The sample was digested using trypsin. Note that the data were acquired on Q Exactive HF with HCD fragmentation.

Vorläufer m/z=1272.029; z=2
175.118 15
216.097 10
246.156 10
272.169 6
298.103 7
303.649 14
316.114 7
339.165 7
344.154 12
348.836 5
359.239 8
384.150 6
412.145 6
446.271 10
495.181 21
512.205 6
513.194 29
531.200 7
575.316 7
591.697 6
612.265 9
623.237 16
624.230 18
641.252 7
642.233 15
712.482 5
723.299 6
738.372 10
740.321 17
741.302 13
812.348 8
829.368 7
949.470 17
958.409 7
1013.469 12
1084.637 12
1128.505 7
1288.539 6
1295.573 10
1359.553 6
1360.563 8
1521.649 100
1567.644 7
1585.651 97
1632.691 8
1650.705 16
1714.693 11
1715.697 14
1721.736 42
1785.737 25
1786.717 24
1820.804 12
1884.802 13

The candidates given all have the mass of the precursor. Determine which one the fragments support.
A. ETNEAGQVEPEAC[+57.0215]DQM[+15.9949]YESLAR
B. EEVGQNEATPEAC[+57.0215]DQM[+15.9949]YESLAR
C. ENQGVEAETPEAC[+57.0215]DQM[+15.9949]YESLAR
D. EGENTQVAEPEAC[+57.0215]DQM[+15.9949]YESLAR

D fits best. b and y ions with a match: 14 for A, 12 for B, 12 for C and 18 for D.

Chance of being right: 99%
Peaks accounted for: y1 at 175.118, int NT at 216.097, y2 at 246.156, b3-18 at 298.103, b3 at 316.114, int NTQ at 344.154, y3 at 359.239, b4-18 at 412.145, y4 at 446.271, b5-18 at 513.194, b5 at 531.200, y5 at 575.316, b6-18 at 641.252, b6-17 at 642.233, y6 at 738.372, b7-18 at 740.321, b7-17 at 741.302, b8-17 at 812.348, b8 at 829.368, y8-64 at 949.470, b9 at 958.409, y8 at 1013.469, y9 at 1128.505, y10 at 1288.539, y11-64 at 1295.573, y11 at 1359.553, y11 isotope at 1360.563, y13-18 at 1567.644, y13 at 1585.651, y14-64 at 1650.705, y14 at 1714.693, y14 isotope at 1715.697, y15-64 at 1721.736, y15 at 1785.737, y16-64 at 1820.804, y16 at 1884.802